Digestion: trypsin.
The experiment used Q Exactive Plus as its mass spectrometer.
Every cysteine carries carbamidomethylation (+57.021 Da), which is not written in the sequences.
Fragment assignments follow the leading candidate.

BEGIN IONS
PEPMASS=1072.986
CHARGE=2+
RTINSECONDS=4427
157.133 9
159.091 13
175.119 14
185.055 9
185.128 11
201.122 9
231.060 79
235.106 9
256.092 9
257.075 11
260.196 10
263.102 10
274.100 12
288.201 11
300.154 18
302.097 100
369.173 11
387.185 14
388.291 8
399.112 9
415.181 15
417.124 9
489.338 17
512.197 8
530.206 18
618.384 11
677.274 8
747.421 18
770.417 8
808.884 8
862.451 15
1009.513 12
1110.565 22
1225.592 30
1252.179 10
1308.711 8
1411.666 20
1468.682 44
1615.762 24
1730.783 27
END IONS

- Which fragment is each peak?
  260.196 y2 +LK
388.291 y3 +K
489.338 y4 +T
618.384 y5 +E
747.421 y6 +E
862.451 y7 +D
1009.513 y8 +F
1110.565 y9 +T
1225.592 y10 +D
1411.666 y11 +W
1468.682 y12 +G
1615.762 y13 +F
1730.783 y14 +D
231.060 b2 +N[Deamidated]D
302.097 b3 +A
415.181 b4 +I
530.206 b5 +D
677.274 b6 +F
512.197 b5-H2O
274.100 a3
387.185 a4
157.133 internal AI-CO
185.128 internal AI
235.106 internal DF-CO
263.102 internal DF
300.154 internal DAI
159.091 W immonium

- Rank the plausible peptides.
  N[Deamidated]DAIDFGWDTFDEETKLK, 0.95

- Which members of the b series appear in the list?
  b2, b3, b4, b5 and b6.

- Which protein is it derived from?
  Uncharacterized protein (PTTT1_LOCUS15334, A0A8J9T9Z0), residues 106 to 123.

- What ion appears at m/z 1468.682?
  Peak at m/z 1468.682, assigned y12: the last 12 residues (GWDTFDEETKLK), charge 1+.

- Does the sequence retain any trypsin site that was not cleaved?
  The peptide has 1, after K16.